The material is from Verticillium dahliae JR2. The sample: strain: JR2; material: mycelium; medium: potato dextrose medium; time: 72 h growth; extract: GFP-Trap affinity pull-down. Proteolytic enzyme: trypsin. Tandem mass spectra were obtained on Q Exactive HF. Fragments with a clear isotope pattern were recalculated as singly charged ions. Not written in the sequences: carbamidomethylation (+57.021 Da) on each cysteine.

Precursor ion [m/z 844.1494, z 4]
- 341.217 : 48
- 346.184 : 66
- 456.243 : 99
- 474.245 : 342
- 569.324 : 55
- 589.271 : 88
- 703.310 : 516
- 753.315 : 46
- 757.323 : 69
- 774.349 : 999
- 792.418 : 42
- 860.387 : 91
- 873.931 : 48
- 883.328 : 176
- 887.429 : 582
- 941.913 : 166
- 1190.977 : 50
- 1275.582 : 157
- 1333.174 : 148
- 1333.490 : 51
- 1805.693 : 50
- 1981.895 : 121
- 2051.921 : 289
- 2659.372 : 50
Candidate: AVGIDLGTTFSCVAVYSNDKCDIIANDQGNR
Match probability: 0.90
Theoretical neutral mass: 3372.5715 Da | Precursor error: -0.9 ppm | Explained intensity: 78% | Cleavages seen: 13 of 30 | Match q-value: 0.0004 | Species: Verticillium dahliae | Precursor neutral mass: 3372.568 Da
Fragment matches: 341.217: b4, 346.184: y3, 456.243: b5, 474.245: y4, 569.324: b6, 589.271: y5, 703.310: y6, 757.323: y7-17, 774.349: y7, 860.387: y15^2, 887.429: y8, 941.913: y16^2, 1275.582: y11, 1981.895: y17